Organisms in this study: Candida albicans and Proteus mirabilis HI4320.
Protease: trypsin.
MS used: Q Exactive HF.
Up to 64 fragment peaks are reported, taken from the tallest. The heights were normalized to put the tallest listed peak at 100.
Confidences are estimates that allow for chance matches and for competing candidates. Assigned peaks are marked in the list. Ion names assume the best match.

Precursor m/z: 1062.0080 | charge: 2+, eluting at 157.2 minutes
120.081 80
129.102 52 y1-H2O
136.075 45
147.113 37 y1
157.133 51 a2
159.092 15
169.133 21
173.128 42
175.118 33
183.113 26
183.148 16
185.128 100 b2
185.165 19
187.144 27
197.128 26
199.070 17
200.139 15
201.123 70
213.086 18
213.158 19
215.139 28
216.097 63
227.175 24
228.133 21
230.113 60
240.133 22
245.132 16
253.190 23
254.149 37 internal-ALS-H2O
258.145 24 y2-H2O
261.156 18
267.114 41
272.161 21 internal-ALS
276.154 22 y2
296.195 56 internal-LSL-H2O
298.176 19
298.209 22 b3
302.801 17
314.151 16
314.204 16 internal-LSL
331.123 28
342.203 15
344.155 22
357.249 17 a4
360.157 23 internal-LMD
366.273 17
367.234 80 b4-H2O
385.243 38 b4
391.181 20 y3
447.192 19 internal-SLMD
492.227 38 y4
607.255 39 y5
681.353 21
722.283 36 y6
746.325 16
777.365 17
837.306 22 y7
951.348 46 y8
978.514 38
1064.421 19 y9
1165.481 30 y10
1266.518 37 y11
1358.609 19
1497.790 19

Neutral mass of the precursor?
By the relation M = (m/z − 1.00728) × 2, M is 2122.001 Da.

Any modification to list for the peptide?
No, nothing to report.

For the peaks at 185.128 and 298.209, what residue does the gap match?
A gap of 113.081 fits leucine or isoleucine (L/I), residue mass 113.084.

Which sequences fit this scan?
LALSLMDLTTLNDDDTDEK (confidence 0.99)

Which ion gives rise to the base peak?
m/z 185.128 is b2: the first 2 residues (LA), charge 1+.

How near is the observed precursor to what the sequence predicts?
The theoretical m/z is 1062.0066, which gives an error of +1.3 ppm.

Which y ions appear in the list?
y1, y2, y3, y4, y5, y6, y7, y8, y9, y10 and y11.